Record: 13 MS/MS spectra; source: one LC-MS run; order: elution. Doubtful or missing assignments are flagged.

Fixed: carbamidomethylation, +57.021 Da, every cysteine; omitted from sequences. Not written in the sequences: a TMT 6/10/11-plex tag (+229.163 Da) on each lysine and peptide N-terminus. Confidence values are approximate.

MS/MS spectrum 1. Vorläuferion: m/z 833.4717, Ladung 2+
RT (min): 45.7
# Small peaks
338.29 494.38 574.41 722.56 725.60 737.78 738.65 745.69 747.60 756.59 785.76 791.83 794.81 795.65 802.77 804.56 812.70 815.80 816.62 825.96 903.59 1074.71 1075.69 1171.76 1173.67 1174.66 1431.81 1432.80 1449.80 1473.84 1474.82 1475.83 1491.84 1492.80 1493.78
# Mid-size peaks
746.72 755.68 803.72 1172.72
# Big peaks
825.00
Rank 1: QYLLRPGDYRR
Match probability: 90%
Other candidates: none found
Cleavages seen: 3 of 10
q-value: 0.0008
Neutral mass: 1664.929 Da
Stretches of unproven order: Q1-R5, P6-D8, Y9-R10
Ions assigned: 494.38 y3; 746.72 b10++; 903.59 b5; 1172.72 b8; 1173.67 b8 isotope; 1473.84 b10-H2O; 1491.84 b10; 1492.80 b10 isotope

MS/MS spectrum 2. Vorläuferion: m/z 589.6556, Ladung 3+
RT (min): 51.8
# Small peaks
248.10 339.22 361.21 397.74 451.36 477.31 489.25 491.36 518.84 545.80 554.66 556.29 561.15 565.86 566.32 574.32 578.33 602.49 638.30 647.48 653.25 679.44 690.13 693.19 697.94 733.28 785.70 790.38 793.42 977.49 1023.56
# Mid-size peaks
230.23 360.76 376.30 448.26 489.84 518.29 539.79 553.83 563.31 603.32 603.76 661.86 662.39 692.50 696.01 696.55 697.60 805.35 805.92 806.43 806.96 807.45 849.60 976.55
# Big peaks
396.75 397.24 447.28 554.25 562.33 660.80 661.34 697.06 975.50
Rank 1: RYQDWGAVDAK
Match probability: 99%
Other candidates: none found
Cleavages seen: 8 of 10
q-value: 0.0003
Neutral mass: 1765.945 Da
Stretches of unproven order: R1-Q3
Ions assigned: 339.22 b3++; 376.30 y1; 396.75 b4++; 447.28 y2; 448.26 y2 isotope; 489.84 b5++; 518.29 b6++; 545.80 y8++; 554.25 b7++; 562.33 y3; 563.31 y3 isotope; 603.32 b8++; 660.80 b9++; 661.34 y4; 696.55 b10++; 975.50 y7; 976.55 y7 isotope

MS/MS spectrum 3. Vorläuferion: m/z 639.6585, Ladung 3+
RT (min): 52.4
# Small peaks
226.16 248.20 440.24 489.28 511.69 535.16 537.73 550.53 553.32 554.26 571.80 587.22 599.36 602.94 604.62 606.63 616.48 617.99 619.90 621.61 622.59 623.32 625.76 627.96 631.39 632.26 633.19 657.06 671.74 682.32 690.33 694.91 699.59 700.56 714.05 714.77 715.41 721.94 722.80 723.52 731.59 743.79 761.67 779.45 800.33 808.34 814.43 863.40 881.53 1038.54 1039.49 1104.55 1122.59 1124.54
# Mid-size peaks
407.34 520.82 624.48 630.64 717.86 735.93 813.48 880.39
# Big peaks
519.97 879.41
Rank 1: DSGDFGAPQPQVQSVR
Match probability: 90%
Other candidates: none found
Cleavages seen: 3 of 15
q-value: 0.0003
Neutral mass: 1915.954 Da
Stretches of unproven order: D1-G6, P8-Q9, P10-R16
Ions assigned: 407.34 y7++; 440.24 b7++; 519.97 y9++; 808.34 b6; 813.48 y7; 814.43 y7 isotope; 879.41 b7; 880.39 b7 isotope; 1038.54 y9; 1039.49 y9 isotope; 1104.55 b9

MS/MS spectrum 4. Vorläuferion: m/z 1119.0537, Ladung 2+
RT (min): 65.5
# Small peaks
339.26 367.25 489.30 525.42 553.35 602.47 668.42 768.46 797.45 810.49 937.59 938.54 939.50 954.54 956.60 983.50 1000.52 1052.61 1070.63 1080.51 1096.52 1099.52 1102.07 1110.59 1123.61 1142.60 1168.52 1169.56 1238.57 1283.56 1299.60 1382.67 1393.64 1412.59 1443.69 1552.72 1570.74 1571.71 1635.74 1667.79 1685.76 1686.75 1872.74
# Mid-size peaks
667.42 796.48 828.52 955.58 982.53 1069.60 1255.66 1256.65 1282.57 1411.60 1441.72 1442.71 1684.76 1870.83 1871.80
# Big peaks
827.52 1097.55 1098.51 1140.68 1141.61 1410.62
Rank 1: HWNEWDANQPQLQSVR
Match probability: 99%
Other candidates: none found
Cleavages seen: 11 of 15
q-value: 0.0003
Neutral mass: 2236.093 Da
Stretches of unproven order: P10-Q11, Q13-R16
Ions assigned: 339.26 a1; 367.25 b1; 489.30 y4; 525.42 a2; 553.35 b2; 602.47 y5; 667.42 b3; 668.42 b3 isotope; 768.46 a4; 796.48 b4; 797.45 b4 isotope; 810.49 y7-NH3; 827.52 y7; 828.52 y7 isotope; 937.59 y8-H2O; 938.54 y8-NH3; 939.50 y8-NH3 isotope; 954.54 a5; 955.58 y8; 956.60 y8 isotope; 982.53 b5; 983.50 b5 isotope; 1052.61 y9-NH3; 1069.60 y9; 1070.63 y9 isotope; 1080.51 b6-NH3; 1097.55 b6; 1098.51 b6 isotope; 1123.61 y10-NH3; 1140.68 y10; 1141.61 y10 isotope; 1168.52 b7; 1169.56 b7 isotope; 1238.57 y11-NH3; 1255.66 y11; 1256.65 y11 isotope; 1282.57 b8; 1283.56 b8 isotope; 1382.67 a9; 1393.64 b9-NH3; 1410.62 b9; 1411.60 b9 isotope; 1441.72 y12; 1442.71 y12 isotope; 1552.72 y13-H2O; 1570.74 y13; 1571.71 y13 isotope; 1635.74 b11; 1667.79 y14-NH3; 1684.76 y14; 1685.76 y14 isotope; 1870.83 y15; 1871.80 y15 isotope

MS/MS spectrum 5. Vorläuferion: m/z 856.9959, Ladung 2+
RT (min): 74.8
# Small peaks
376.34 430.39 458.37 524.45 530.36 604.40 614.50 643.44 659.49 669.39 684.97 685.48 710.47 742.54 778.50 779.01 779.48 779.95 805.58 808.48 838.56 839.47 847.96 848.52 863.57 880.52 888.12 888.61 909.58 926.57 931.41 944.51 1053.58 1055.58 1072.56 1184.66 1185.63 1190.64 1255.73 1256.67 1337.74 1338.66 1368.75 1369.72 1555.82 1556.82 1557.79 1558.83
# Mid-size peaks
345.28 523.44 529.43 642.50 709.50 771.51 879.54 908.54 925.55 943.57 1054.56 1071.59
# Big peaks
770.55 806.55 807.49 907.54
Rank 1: DIAIQHPWFK
Match probability: 99%
Other candidates: none found
Cleavages seen: 9 of 9
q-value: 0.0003
Neutral mass: 1711.977 Da
Stretches of unproven order: none
Ions assigned: 345.28 b1; 376.34 y1; 430.39 a2; 458.37 b2; 523.44 y2; 524.45 y2 isotope; 529.43 b3; 530.36 b3 isotope; 614.50 a4; 642.50 b4; 643.44 b4 isotope; 684.97 y9++; 709.50 y3; 710.47 y3 isotope; 742.54 a5; 770.55 b5; 771.51 b5 isotope; 806.55 y4; 807.49 y4 isotope; 879.54 a6; 907.54 b6; 908.54 b6 isotope; 925.55 y5-H2O; 943.57 y5; 944.51 y5 isotope; 1054.56 y6-NH3; 1055.58 y6-NH3 isotope; 1071.59 y6; 1072.56 y6 isotope; 1184.66 y7; 1185.63 y7 isotope; 1190.64 b8; 1255.73 y8; 1256.67 y8 isotope; 1337.74 b9; 1338.66 b9 isotope

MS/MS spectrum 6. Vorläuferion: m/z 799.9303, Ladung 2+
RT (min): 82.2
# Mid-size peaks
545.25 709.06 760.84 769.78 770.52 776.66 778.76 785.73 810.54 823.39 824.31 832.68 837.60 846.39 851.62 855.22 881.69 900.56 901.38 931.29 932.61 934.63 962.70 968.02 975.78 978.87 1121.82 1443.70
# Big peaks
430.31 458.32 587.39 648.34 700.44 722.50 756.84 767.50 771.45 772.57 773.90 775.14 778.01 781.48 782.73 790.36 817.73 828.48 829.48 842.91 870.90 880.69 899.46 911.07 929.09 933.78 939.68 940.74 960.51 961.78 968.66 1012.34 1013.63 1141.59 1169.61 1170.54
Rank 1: LDELAGPEDALAR
Match probability: 99%
Other candidates: none found
Cleavages seen: 6 of 12
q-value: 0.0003
Neutral mass: 1597.846 Da
Stretches of unproven order: L1-D2, G6-E8, A10-R13
Ions assigned: 430.31 y4 or a2; 458.32 b2; 545.25 y5; 587.39 b3; 700.44 b4; 771.45 y7 or b5; 810.54 b6-H2O; 828.48 y8; 829.48 y8 isotope; 899.46 y9; 900.56 y9 isotope; 1141.59 y11; 1169.61 b9; 1170.54 b9 isotope

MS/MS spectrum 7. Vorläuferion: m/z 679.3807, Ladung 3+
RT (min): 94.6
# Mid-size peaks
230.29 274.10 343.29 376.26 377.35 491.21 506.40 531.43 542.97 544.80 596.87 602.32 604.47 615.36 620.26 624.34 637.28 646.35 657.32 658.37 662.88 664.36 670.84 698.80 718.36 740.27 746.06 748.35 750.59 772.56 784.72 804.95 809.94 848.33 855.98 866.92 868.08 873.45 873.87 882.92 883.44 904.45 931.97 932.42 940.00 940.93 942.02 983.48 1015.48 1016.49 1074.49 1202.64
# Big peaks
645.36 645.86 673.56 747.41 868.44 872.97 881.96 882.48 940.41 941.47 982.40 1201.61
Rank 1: QSLFRTVLDSGISEVR
Match probability: 90%
Other candidates: none found
Cleavages seen: 5 of 15
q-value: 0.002
Neutral mass: 2035.120 Da
Stretches of unproven order: Q1-L3, F4-T6, V7-D9, S10-E14
Ions assigned: 274.10 y2; 531.43 b7++ or y14+++; 645.36 b9++; 673.56 precursor-H2O+++; 740.27 y13++; 747.41 y7; 748.35 y7 isotope; 872.97 b14-H2O++; 881.96 b14++; 931.97 b15++; 1074.49 y10

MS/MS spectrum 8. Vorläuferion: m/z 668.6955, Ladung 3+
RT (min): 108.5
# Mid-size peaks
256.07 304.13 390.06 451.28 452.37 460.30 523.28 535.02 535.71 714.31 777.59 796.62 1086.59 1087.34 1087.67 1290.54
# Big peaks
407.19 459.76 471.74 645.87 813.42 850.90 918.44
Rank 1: VGSIQVESGPWLAFER
Match probability: 90%
Other candidates: none found
Cleavages seen: 6 of 15
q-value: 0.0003
Neutral mass: 2003.065 Da
Stretches of unproven order: V1-Q5, S8-G9, P10-A13, E15-R16
Ions assigned: 304.13 y2; 407.19 b6++; 451.28 y3; 459.76 y7++; 471.74 b7++; 535.02 b9-H2O++; 645.87 y11++; 714.31 b5; 777.59 b13++; 813.42 b6; 850.90 b14++; 918.44 y7; 1086.59 b9; 1290.54 y11

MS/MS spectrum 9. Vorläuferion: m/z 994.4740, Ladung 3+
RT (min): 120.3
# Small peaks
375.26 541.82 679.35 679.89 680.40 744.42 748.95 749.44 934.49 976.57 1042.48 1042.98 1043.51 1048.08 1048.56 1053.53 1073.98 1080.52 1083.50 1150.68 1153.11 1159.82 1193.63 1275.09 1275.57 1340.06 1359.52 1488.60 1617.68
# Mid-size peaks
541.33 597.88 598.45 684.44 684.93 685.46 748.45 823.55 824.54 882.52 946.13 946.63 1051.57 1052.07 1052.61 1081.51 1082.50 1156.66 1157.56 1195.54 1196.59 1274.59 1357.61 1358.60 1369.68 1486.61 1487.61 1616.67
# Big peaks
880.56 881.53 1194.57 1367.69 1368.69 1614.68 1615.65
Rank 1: VDSGCWM(ox)IYEQPNYLGPQYFLR
Match probability: 99%
Other candidates: none found
Cleavages seen: 10 of 21
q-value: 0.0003
Neutral mass: 2980.400 Da
Stretches of unproven order: V1-W6, P12-N13, Y14-L15, P17-Q18, Y19-R22
Ions assigned: 598.45 y4; 684.44 y11++; 748.45 b5 or y12++; 823.55 y6; 824.54 y6 isotope; 880.56 y7; 881.53 y7 isotope; 934.49 b6; 976.57 y8-NH3; 1042.48 b15-H2O++; 1051.57 b15++; 1081.51 b7; 1082.50 b7 isotope; 1156.66 y9; 1194.57 b8; 1195.54 b8 isotope; 1357.61 b9; 1358.60 b9 isotope; 1367.69 y11; 1368.69 y11 isotope; 1486.61 b10; 1487.61 b10 isotope; 1614.68 b11; 1615.65 b11 isotope

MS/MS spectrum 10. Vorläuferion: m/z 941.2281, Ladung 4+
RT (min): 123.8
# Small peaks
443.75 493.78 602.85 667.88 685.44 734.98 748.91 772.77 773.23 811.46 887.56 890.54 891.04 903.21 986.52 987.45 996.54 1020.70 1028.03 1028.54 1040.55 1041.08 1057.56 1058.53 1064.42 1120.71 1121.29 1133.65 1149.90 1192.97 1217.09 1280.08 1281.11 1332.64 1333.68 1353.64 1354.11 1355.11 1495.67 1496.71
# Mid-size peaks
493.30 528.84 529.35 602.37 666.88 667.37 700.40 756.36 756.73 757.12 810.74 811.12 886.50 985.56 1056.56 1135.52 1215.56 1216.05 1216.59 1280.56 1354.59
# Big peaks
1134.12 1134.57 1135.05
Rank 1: VENGAWVAFEYPDFQGQQFILEKGDYPR
Match probability: 90%
Other candidates: none found
Cleavages seen: 10 of 27
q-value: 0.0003
Neutral mass: 3760.883 Da
Stretches of unproven order: V1-A5, P12-D13, F14-Q15, Q17-R28
Ions assigned: 493.30 b7++; 528.84 b8++; 602.37 b9++; 666.88 b10++; 700.40 b5; 756.73 y17+++; 811.12 y18+++; 886.50 b6; 887.56 b6 isotope; 890.54 y13++; 985.56 b7; 986.52 b7 isotope; 1020.70 b16++; 1028.03 y15++; 1056.56 b8; 1057.56 b8 isotope; 1134.57 y17++; 1216.05 y18++; 1280.56 y19++; 1332.64 b10; 1333.68 b10 isotope; 1353.64 y20++; 1495.67 b11; 1496.71 b11 isotope

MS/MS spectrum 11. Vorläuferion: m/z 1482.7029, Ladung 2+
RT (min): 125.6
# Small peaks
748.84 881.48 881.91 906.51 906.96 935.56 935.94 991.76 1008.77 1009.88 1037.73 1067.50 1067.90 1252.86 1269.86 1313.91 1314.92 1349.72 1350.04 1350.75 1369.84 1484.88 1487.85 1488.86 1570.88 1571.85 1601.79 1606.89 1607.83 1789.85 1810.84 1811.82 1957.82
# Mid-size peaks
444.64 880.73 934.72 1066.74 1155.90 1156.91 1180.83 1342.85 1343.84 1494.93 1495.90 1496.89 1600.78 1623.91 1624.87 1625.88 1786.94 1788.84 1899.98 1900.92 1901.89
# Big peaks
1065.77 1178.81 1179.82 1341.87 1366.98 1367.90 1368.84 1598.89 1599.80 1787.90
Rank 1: VDSGCWMLYEQPNFQGPQYFLR
Match probability: 50%
Other candidates: VDSGCWMIYEQPNFQGPQYFLR, probability 50%
Neutral mass: 2963.391 Da
Ions assigned (best match): 444.64 b2; 880.73 y7; 906.51 a6; 934.72 b6; 935.56 b6 isotope; 991.76 y8-NH3; 1008.77 y8; 1037.73 a7; 1065.77 b7; 1066.74 b7 isotope; 1155.90 y9; 1156.91 y9 isotope; 1178.81 b8; 1179.82 b8 isotope; 1252.86 y10-NH3; 1269.86 y10; 1313.91 a9; 1341.87 b9; 1342.85 b9 isotope; 1350.04 y11-NH3; 1366.98 y11; 1367.90 y11 isotope; 1494.93 y12; 1570.88 a11; 1598.89 b11; 1599.80 b11 isotope; 1606.89 y13-NH3; 1607.83 y13-NH3 isotope; 1623.91 y13; 1786.94 y14; 1899.98 y15

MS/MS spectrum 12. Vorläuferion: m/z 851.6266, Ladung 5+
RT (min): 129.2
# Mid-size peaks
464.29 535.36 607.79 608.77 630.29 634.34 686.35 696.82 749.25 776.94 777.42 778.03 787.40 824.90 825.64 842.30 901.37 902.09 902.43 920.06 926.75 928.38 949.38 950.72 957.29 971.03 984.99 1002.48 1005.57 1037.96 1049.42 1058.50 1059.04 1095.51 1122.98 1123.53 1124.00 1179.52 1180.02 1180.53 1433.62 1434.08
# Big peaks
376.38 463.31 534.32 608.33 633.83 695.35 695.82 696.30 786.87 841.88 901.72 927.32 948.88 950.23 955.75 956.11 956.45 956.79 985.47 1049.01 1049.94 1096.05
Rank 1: VTLFEGENFQGCKFELNDDYPSLPSMGWASK
Match probability: 90%
Other candidates: none found
Cleavages seen: 10 of 30
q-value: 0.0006
Neutral mass: 4253.097 Da
Stretches of unproven order: V1-K13, N17-D19, P21-M26, G27-W28
Ions assigned: 376.38 y1; 463.31 y2; 464.29 y2 isotope; 534.32 y3; 535.36 y3 isotope; 695.35 y11++; 776.94 y12++; 777.42 y5; 948.88 y15++; 985.47 b13++; 1005.57 b7 or y16++; 1058.50 b14++; 1122.98 b15++; 1180.02 b16++; 1433.62 b20++ or b11-H2O

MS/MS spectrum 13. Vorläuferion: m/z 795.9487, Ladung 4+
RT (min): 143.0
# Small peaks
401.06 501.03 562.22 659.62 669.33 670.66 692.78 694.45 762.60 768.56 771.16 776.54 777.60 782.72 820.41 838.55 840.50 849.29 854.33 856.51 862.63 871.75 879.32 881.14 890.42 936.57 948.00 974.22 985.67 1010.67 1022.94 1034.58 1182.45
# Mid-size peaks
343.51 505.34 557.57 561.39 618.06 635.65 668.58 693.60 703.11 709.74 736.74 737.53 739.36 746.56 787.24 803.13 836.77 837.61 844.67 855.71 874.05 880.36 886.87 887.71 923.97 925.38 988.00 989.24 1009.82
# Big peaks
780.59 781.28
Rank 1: IPADVDPLAITSSLSSDGVLTVNGPRK
Match probability: 99%
Other candidates: none found
Cleavages seen: 10 of 26
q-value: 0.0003
Neutral mass: 3179.766 Da
Stretches of unproven order: I1-D6, P7-I10, L14-S15, S16-D17, G18-V19, T21-V22, N23-K27
Ions assigned: 401.06 y5++; 501.03 y7++; 557.57 y8++; 635.65 y10++; 746.56 b13-H2O++; 781.28 y21+++; 803.13 b14-H2O++; 836.77 y14++; 840.50 b6; 855.71 b15++; 880.36 y15++; 923.97 y16++; 974.22 y17++; 1034.58 b19++

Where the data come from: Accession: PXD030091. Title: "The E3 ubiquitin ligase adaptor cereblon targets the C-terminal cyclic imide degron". The study's record names Homo sapiens and Bos taurus. The sample: material: eye lens; extract: tryptic peptides, high-pH reversed-phase fraction; fraction: 4. enzyme=trypsin. Instrument: Orbitrap Fusion Lumos; fragmentation: CID. Fragment m/z values are accurate only to about 0.5.